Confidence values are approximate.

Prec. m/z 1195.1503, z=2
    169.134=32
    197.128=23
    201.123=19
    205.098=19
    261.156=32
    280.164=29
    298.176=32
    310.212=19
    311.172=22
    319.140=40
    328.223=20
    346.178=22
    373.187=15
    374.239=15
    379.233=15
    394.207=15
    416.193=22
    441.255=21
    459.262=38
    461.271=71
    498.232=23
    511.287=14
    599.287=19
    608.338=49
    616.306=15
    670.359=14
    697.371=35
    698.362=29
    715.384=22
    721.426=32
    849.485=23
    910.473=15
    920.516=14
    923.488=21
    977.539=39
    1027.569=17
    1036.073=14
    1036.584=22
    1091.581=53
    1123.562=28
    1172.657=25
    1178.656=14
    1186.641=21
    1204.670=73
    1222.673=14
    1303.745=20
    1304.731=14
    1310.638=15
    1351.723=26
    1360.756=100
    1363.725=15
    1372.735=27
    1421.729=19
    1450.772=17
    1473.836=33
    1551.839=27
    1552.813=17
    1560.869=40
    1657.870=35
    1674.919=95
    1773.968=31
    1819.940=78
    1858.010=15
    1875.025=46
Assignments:
- y2 +NK, 261.156
- y3 +L, 374.239
- y4 +S, 461.271
- y5 +F, 608.338
- y6 +L, 721.426
- y7 +Q, 849.485
- y8 +A, 920.516
- y9 +G, 977.539
- y10 +N, 1091.581
- y11 +L, 1204.670
- y12 +V, 1303.745
- y13 +G, 1360.756
- y14 +L, 1473.836
- y15 +S, 1560.869
- y16 +N, 1674.919
- y17 +V, 1773.968
- y18 +T, 1875.025
- y20^2 +PV, 1036.073
- b2 +GF, 205.098
- b3 +N, 319.140
- b4 +P, 416.193
- b6 +VT, 616.306
- b7 +V, 715.384
- y16-NH3, 1657.870
- y18-NH3, 1858.010
- y20-NH3^2, 1027.569
- b5-NH3, 498.232
- b6-NH3, 599.287
- b7-H2O, 697.371
- b7-NH3, 698.362
- prec-NH3^2, 1186.641
- internal PV-CO, 169.134
- internal PV, 197.128
- internal VT, 201.123
- internal PVT-H2O, 280.164
- internal PVT, 298.176
- internal NPV, 311.172
- internal PVTVN, 511.287
- y20^2 13C, 1036.584
Proposed peptides: {"GFNPVTVNSLGVLNGAQLFSLNK": "99%"}
PTMs: none | Calculated monoisotopic mass: 2388.2801 Da | Explained intensity: 70% | Source protein: Epidermal growth factor receptor kinase substrate 8 (EPS8, Q12929) | Position in protein: 738-760 | Taxon: Homo sapiens | Precursor neutral mass: 2388.286 Da | Order not fixed by the main ion series: G1-F2, N22-K23

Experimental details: organism=Homo sapiens. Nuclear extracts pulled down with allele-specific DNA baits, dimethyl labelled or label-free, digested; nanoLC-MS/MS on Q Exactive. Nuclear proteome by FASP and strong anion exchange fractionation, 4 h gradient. Sample details: strain: LoVo. The digesting enzyme was trypsin. Method used for fragmentation: HCD.